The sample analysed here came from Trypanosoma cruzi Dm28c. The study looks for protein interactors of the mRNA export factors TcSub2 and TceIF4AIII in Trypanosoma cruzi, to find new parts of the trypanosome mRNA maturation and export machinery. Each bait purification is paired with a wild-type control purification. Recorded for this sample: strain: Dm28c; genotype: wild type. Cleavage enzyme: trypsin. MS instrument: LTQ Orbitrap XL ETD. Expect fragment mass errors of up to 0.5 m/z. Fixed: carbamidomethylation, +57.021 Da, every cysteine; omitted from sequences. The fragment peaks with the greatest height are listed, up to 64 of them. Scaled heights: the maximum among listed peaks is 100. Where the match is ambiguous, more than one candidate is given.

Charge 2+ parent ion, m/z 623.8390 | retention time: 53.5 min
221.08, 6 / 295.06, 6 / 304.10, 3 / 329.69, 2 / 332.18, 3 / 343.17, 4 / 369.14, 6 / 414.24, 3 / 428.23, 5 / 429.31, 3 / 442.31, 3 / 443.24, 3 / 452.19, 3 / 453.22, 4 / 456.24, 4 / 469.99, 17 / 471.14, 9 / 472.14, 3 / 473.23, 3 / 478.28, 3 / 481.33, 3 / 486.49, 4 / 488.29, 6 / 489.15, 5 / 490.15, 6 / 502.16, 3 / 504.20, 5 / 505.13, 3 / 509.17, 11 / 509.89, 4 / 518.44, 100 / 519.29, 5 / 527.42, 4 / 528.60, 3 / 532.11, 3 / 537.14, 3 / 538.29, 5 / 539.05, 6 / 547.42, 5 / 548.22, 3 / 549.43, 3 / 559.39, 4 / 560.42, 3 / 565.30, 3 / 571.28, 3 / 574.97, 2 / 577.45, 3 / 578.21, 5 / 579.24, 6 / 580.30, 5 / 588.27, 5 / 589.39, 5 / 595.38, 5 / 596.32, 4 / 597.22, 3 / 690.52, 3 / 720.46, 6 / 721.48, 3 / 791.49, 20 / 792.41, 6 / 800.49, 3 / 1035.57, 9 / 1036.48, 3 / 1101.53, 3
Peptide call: GIDGIALEM(ox)LAK
Match confidence: 0.99
Modified residues: oxidation on M9
Monoisotopic mass: 1245.6639 Da
Error: -0.3 ppm
Matched intensity: 17%
Bonds covered: 4 of 11
Protein: Chaperonin alpha subunit (TCDM_04101, V5B209)
Species: Trypanosoma cruzi
Neutral mass: 1245.663 Da
Matched peaks: y7 (791.49) | b6-H2O (509.17) | y7 iso1 (792.41) | y6 (720.46) | a5 (428.23) | b6 (527.42) | b5 (456.24) | b4 (343.17) | y4 (478.28) | y6 iso1 (721.48)